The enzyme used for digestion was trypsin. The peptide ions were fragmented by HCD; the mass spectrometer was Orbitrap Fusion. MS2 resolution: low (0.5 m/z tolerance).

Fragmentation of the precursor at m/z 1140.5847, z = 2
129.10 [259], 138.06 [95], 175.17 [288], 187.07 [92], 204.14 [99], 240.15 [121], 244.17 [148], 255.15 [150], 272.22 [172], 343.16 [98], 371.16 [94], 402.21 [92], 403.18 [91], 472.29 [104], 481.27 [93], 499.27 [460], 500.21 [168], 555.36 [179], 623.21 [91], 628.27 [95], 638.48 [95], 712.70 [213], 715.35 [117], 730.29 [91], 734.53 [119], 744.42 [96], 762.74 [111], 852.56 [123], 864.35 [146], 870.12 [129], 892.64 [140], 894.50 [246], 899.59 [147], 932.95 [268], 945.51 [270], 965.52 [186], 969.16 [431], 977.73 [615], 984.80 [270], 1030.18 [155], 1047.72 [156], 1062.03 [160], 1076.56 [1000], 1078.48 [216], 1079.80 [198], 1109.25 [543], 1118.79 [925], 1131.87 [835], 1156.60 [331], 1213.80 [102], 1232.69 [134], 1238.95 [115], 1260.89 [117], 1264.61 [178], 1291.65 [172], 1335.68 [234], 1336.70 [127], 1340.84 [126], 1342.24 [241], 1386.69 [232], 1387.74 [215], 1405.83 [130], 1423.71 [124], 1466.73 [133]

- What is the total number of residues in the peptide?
  Residue count: 20.

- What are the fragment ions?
  175.17 = y1 +R | 272.22 = y2 +P | 894.50 = y7 | 965.52 = y8 +A | 1078.48 = y9 +L | 1264.61 = y11 +SV | 1335.68 = y12 +A | 969.16 = y17(2+) | 472.29 = b4 | 715.35 = b6 +SR | 945.51 = b8 +TE | 1386.69 = b13 | 255.15 = y2-NH3 | 1466.73 = b14-NH3 | 1131.87 = p-H2O(2+) | 1336.70 = y12 13C | 1387.74 = b13 13C

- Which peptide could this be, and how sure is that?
  1. TIEQSRTEASVLAPSFYQPR (prob. 99%)

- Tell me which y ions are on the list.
  y1, y2, y7, y8, y9, y11, y12 and y17.

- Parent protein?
  Unconventional myosin-IXa (Myo9a, Q8C170), residues 1539 to 1558.

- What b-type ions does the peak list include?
  b4, b6, b8 and b13.

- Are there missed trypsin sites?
  The enzyme failed to cut after R6, giving a count of 1.